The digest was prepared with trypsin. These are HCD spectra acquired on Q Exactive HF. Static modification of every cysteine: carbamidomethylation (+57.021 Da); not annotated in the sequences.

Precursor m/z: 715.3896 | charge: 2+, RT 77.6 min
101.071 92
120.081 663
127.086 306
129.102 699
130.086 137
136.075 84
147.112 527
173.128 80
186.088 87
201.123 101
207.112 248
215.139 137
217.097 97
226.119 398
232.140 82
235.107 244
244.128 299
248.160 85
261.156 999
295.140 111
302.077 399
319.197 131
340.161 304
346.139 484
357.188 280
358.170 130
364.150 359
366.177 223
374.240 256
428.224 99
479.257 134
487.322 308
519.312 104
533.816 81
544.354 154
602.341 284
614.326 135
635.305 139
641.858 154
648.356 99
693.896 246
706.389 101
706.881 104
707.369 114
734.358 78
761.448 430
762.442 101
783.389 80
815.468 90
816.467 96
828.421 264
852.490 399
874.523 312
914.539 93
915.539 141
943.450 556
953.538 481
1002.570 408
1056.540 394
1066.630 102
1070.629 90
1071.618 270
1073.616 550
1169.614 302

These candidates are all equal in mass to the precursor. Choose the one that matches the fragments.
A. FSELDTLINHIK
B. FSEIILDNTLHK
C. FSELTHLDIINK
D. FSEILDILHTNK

FSELTHLDIINK, choice C. b and y ions matched: 7 for A, 7 for B, 17 for C and 9 for D.

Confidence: 0.99
Matched peaks:
y1: 147.112
y2: 261.156
y3: 374.240
y4: 487.322
y5: 602.341
y7: 852.490
y8: 953.538
y9: 1066.630
y9 2+: 533.816
y11 2+: 641.858
b2: 235.107
b3: 364.150
b6 2+: 358.170
b7: 828.421
b8: 943.450
b9: 1056.540
b10: 1169.614
y1-H2O: 129.102
y1-NH3: 130.086
y2-NH3: 244.128
b2-H2O: 217.097
b3-H2O: 346.139
a2: 207.112
precursor-H2O 2+: 706.389
precursor-NH3 2+: 706.881
int LT: 215.139
int HLD: 366.177
int HLDI: 479.257
F immonium: 120.081